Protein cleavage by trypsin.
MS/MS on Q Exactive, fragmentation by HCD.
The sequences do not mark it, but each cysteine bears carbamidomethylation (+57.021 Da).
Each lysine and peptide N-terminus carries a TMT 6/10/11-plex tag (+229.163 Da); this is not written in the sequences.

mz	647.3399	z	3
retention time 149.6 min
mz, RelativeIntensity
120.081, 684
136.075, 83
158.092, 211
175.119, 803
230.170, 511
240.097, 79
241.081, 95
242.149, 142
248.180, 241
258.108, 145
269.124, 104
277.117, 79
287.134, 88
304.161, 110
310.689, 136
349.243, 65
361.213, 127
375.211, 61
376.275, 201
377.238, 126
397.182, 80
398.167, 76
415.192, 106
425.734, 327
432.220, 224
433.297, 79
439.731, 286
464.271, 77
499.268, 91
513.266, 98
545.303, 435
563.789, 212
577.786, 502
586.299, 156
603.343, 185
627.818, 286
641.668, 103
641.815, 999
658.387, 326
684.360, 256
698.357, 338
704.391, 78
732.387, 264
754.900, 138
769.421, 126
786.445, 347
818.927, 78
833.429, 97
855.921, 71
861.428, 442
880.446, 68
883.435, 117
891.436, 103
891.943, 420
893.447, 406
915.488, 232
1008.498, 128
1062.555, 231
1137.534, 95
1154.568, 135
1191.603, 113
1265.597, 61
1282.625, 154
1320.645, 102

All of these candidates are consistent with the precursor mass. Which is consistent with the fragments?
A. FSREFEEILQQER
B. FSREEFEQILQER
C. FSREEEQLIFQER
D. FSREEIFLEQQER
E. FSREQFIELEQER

Option: B; peptide: FSREEFEQILQER. The counts of b and y ions that match are 17 for A, 23 for B, 14 for C, 14 for D and 12 for E.

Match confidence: 0.99
Fragment annotation:
175.12 y1
304.16 y2
432.22 y3
545.30 y4
658.39 y5
786.45 y6
915.49 y7
1062.56 y8
1191.60 y9
1320.65 y10
377.24 b1
464.27 b2
310.69 b3^2
375.21 b4^2
439.73 b5^2
513.27 b6^2
1154.57 b7
577.79 b7^2
1282.63 b8
641.82 b8^2
698.36 b9^2
754.90 b10^2
818.93 b11^2
158.09 y1-NH3
287.13 y2-NH3
415.19 y3-NH3
769.42 y6-NH3
603.34 b3-NH3
732.39 b4-NH3
861.43 b5-NH3
1008.50 b6-NH3
1137.53 b7-NH3
1265.60 b8-NH3
349.24 a1
641.67 parent-NH3^3
240.10 int. EQ-H2O
242.15 int. QI
258.11 int. EQ
277.12 int. EF
120.08 imm(F)
230.17 tag ion